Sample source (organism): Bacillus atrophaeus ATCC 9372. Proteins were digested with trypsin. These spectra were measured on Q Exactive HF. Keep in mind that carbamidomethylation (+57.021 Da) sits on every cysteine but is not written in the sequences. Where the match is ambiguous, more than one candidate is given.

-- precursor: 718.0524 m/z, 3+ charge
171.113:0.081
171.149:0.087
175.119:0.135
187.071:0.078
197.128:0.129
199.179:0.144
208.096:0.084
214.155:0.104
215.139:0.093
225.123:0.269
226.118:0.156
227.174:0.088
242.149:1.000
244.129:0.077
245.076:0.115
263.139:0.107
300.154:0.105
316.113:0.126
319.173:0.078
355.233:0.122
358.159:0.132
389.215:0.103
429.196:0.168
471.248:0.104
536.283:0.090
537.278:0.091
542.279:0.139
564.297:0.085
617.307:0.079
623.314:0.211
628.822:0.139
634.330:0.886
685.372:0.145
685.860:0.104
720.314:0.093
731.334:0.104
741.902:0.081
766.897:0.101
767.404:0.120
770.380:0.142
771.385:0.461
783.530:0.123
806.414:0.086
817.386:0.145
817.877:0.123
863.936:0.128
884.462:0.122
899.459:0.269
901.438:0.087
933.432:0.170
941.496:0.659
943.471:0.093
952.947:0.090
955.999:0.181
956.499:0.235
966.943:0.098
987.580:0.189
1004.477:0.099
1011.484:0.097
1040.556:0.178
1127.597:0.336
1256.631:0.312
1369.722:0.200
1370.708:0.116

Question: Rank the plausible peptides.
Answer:
* LQIADELLESVGLHPAFGSR (0.99)

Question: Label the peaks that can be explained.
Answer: y1 = 175.12, y3 = 319.17, y5 = 537.28, y6 = 634.33, y7 = 771.39, y8 = 884.46, y9 = 941.50, y9++ = 471.25, y10 = 1040.56, y11 = 1127.60, y11++ = 564.30, y12 = 1256.63, y12++ = 628.82, y13 = 1369.72, y13++ = 685.37, y14++ = 741.90, y15++ = 806.41, y16++ = 863.94, y17++ = 899.46, y18++ = 956.00, b2 = 242.15, b3 = 355.23, y6-NH3 = 617.31, b2-NH3 = 225.12, a2 = 214.16, internal GL = 171.11, internal AD = 187.07, internal LL-CO = 199.18, internal SVG-H2O = 226.12, internal LL = 227.17, internal SVG = 244.13, internal DE = 245.08, internal IAD = 300.15, internal ADE = 316.11, internal DEL = 358.16, internal IADE = 429.20, y18++ iso1 = 956.50

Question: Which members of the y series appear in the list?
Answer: y1, y3, y5, y6, y7, y8, y9, y10, y11, y12, y13, y14, y15, y16, y17 and y18.

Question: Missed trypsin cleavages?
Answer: Zero.

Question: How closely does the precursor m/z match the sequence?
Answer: The error is +1.4 ppm relative to the theoretical m/z of 718.0514.